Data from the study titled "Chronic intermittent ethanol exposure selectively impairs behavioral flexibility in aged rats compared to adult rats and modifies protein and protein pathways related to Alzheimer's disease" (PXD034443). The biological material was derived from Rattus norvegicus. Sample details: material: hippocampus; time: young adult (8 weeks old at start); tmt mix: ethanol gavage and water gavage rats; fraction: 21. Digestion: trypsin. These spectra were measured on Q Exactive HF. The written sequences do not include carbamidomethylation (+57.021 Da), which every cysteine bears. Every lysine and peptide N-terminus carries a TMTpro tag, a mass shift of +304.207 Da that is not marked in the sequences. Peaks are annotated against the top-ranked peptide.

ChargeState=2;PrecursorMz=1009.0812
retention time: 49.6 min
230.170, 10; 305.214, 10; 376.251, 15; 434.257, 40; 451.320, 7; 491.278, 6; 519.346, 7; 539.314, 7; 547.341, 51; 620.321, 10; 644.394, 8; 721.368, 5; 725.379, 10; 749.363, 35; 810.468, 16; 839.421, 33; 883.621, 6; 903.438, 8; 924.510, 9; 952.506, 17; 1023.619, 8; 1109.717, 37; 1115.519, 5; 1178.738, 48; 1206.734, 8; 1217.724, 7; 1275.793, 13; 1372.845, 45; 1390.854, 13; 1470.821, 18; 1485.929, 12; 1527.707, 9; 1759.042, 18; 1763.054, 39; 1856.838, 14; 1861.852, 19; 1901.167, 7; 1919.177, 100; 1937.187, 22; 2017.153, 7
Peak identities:
305.214 tag ion
434.257 b1
451.320 y1
519.346 a2
547.341 b2
644.394 b3
810.468 b5-H3PO4
883.621 y2
1109.717 y4
1178.738 y5-H3PO4
1275.793 y6-H3PO4
1372.845 y7-H3PO4
1470.821 y7
1485.929 y8-H3PO4
2017.153 precursor
Call: ELPPS(+79.97)PEKK
Match probability: 99%
Modified residues: phosphorylation on S5; Elemental formula: C70[13C]21H153N14[15N]6O27P; Precursor error: +0.0 ppm; Share of listed intensity explained: 43%